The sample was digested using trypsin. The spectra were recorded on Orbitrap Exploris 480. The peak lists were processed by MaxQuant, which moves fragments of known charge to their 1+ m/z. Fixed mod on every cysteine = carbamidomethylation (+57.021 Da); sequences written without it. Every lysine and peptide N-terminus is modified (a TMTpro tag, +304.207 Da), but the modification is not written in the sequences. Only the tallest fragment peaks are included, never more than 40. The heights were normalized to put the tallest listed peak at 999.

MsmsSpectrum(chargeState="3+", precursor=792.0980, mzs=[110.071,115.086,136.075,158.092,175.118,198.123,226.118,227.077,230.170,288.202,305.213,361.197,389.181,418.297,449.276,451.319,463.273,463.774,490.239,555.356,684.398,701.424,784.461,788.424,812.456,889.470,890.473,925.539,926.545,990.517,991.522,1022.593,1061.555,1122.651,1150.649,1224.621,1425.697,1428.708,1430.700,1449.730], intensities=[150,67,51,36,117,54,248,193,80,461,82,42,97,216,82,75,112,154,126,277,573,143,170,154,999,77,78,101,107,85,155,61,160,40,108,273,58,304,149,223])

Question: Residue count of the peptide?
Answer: It contains 19 residues.

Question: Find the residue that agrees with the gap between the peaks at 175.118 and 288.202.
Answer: The gap equals 113.084 and corresponds to leucine or isoleucine (L/I), which has a residue mass of 113.084.

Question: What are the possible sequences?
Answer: LHEQLPQYATTGSAGLDLR
Confidence in the match: firm, 99%
Other possibilities: -

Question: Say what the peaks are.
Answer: 175.118 [y1], 288.202 [y2], 788.424 [y8], 889.470 [y9], 990.517 [y10], 1061.555 [y11], 1224.621 [y12], 1449.730 [y14], 418.297 [b1], 555.356 [b2], 684.398 [b3], 812.456 [b4], 925.539 [b5], 463.273 [b5(2+)], 1022.593 [b6], 1150.649 [b7], 158.092 [y1-NH3], 784.461 [a4], 1122.651 [a7], 198.123 [internal PQ-CO], 226.118 [internal PQ], 389.181 [internal PQY], 110.071 [Imm-H], 136.075 [Imm-Y], 305.213 [tag ion], 890.473 [y9 M+1], 926.545 [b5 M+1]

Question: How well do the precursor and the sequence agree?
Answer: Referenced to the computed m/z of 792.0944, the error is +4.6 ppm.

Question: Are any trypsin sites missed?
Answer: There are none.

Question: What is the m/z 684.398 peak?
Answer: Ion b3 is the peak at m/z 684.398: the first 3 residues (LHE), charge 1+.

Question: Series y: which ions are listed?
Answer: y1, y2, y8, y9, y10, y11, y12 and y14.